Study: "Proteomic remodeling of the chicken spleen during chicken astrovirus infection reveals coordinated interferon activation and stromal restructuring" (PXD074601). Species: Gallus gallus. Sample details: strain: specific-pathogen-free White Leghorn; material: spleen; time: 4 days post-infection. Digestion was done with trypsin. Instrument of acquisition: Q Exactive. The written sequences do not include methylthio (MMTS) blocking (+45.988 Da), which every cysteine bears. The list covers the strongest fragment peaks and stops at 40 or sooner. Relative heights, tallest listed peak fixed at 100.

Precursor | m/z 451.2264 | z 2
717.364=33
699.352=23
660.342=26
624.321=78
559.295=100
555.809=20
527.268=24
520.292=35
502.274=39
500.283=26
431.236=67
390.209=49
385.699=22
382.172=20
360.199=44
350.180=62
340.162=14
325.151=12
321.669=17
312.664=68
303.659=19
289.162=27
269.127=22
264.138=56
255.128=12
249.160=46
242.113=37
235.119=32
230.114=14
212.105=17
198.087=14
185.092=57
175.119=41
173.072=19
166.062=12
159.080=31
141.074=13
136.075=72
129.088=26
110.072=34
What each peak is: [(175.119, "y1 +R"), (289.162, "y3 +GG"), (360.199, "y4 +A"), (431.236, "y5 +A"), (502.274, "y6 +A"), (559.295, "y7 +G"), (660.342, "y8 +T"), (717.364, "y9 +G"), (185.092, "b2 +[Acetyl]-AA"), (242.113, "b3 +G"), (321.669, "y8-H2O++"), (699.352, "y9-H2O"), (350.180, "y9-H2O++"), (385.699, "y10-H2O++"), (325.151, "b4-H2O"), (382.172, "b5-H2O"), (230.114, "internal AGT")]
Sequence: [Acetyl]-AAGTGAAAGGR
Posterior probability: 0.99
Other contenders: none in contention
PTMs: acetylation on the N-terminus
Calculated mass: 900.4413 Da
Precursor error: -3.4 ppm
Explained intensity: 46%
Bonds covered: 8 of 10
Protein match: Ras-related protein Rab-21 (RAB21, A0A8V0YGN8)
Location: 2-12
Observed mass: 900.438 Da
Residues whose order the peaks leave open: A1-A2